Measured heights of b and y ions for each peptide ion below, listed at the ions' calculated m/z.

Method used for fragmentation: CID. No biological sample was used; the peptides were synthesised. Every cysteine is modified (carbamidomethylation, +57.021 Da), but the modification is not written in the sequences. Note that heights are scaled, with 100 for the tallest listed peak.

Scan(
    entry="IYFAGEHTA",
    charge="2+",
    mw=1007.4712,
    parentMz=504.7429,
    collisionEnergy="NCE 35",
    Mz=[191.103, 277.155, 328.162, 366.669, 424.223, 448.201, 457.204, 460.219, 495.260, 514.226, 552.282, 585.263, 681.324, 732.331, 818.383, 895.394],
    ab=[1, 39, 3, 6, 15, 8, 3, 4, 40, 19, 2, 24, 2, 100, 1, 8],
    annotation=["y2+", "b2+", "y3+", "y7++", "b3+", "y8++", "y4+", "b8++", "b4+", "y5+", "b5+", "y6+", "b6+", "y7+", "b7+", "y8+"]
)

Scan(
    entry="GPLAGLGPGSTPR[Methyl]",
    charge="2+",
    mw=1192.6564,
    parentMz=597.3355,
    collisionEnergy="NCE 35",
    Mz=[268.166, 286.187, 339.203, 387.235, 396.224, 463.756, 474.267, 509.308, 520.298, 531.289, 566.330, 568.825, 628.341, 685.363, 720.404, 798.447, 807.436, 855.468, 908.484, 926.505, 1039.589],
    ab=[3, 5, 8, 5, 9, 4, 3, 40, 2, 1, 26, 2, 61, 100, 1, 16, 3, 42, 4, 15, 2],
    annotation=["b3+", "y2+", "b4+", "y3+", "b5+", "y10++", "y4+", "b6+", "y11++", "y5+", "b7+", "y12++", "y6+", "y7+", "b9+", "y8+", "b10+", "y9+", "b11+", "y10+", "y11+"]
)

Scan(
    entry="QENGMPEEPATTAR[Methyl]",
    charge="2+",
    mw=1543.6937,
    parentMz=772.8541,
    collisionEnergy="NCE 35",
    Mz=[258.108, 493.251, 560.213, 630.357, 644.304, 759.400, 915.351, 985.495, 1116.535, 1173.557, 1287.600],
    ab=[1, 8, 18, 14, 2, 5, 4, 100, 1, 1, 3],
    annotation=["b2+", "y9++", "b5+", "y6+", "y12++", "y7+", "b8+", "y9+", "y10+", "y11+", "y12+"]
)

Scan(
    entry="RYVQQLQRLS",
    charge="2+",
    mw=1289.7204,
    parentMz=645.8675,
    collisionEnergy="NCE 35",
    Mz=[320.172, 338.182, 375.235, 394.724, 419.240, 436.751, 486.285, 503.294, 536.804, 547.299, 567.817, 593.346, 616.378, 675.357, 744.436, 788.441, 872.495, 916.500, 971.563, 1134.627],
    ab=[2, 2, 3, 4, 9, 1, 2, 4, 100, 12, 3, 36, 13, 14, 4, 18, 5, 13, 8, 12],
    annotation=["b2+", "b5++", "y3+", "b6++", "b3+", "y7++", "y8++", "y4+", "b8++", "b4+", "y9++", "b9++", "y5+", "b5+", "y6+", "b6+", "y7+", "b7+", "y8+", "y9+"]
)

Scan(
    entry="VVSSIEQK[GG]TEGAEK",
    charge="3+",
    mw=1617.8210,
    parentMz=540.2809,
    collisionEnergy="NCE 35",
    Mz=[199.144, 404.214, 438.725, 502.754, 567.275, 615.335, 623.817, 634.304, 667.333, 710.849, 760.384],
    ab=[5, 1, 1, 2, 1, 2, 2, 2, 2, 100, 5],
    annotation=["b2+", "y4+", "y7++", "y8++", "y9++", "b6+", "y10++", "y6+", "y11++", "y12++", "y13++"]
)

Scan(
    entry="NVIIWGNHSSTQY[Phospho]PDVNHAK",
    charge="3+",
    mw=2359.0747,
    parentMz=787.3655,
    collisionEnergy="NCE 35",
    Mz=[327.203, 355.209, 390.704, 440.287, 469.252, 511.264, 512.218, 568.320, 576.248, 605.304, 626.366, 626.772, 669.333, 670.288, 683.347, 713.804, 780.400, 839.354, 867.865, 896.888, 934.489, 946.422, 960.905, 1003.444, 1017.447, 1021.521, 1023.430, 1071.973, 1073.989, 1107.492, 1108.553, 1123.523, 1151.488, 1209.601, 1252.536, 1337.660, 1426.600, 1580.689],
    ab=[17, 2, 5, 7, 2, 4, 4, 6, 3, 5, 10, 5, 10, 3, 7, 6, 27, 6, 33, 3, 1, 2, 85, 2, 90, 3, 11, 6, 100, 4, 9, 1, 2, 3, 2, 3, 2, 2],
    annotation=["b3+", "y3+", "y7++", "b4+", "y4+", "b9++", "y8++", "y5+", "y9++", "b11++", "b5+", "y10++", "b12++", "y11++", "y6+", "y12++", "y7+", "y14++", "y15++", "b15++", "b8+", "b16++", "y16++", "b17++", "y17++", "b9+", "y8+", "b18++", "y18++", "b19++", "b10+", "y19++", "y9+", "b11+", "y10+", "b12+", "y12+", "b13+"]
)